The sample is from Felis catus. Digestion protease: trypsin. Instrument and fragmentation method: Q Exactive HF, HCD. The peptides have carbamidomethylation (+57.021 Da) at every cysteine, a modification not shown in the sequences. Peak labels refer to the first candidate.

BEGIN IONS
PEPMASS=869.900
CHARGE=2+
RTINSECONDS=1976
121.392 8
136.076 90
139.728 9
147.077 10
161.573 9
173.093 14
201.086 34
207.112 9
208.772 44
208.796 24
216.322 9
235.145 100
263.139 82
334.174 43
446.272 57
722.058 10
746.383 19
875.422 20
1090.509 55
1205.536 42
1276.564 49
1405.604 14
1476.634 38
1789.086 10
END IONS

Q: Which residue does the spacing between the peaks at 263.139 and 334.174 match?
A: The separation is 71.035, consistent with alanine (A) at residue mass 71.037.

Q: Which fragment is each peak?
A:
a2: 235.15
imm Y: 136.08
b2: 263.14
y4: 446.27
y10: 1090.51
y12: 1276.56
b3: 334.17
y11: 1205.54
y14: 1476.63
int. AE: 201.09
y8: 875.42
y7: 746.38
y13: 1405.60
int. AE-CO: 173.09

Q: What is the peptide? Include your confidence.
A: VYAEADSQENADSLAR, firm

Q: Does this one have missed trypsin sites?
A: The peptide contains none.

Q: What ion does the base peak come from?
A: m/z 235.145 is a2: the first 2 residues (VY), charge 1+, minus CO.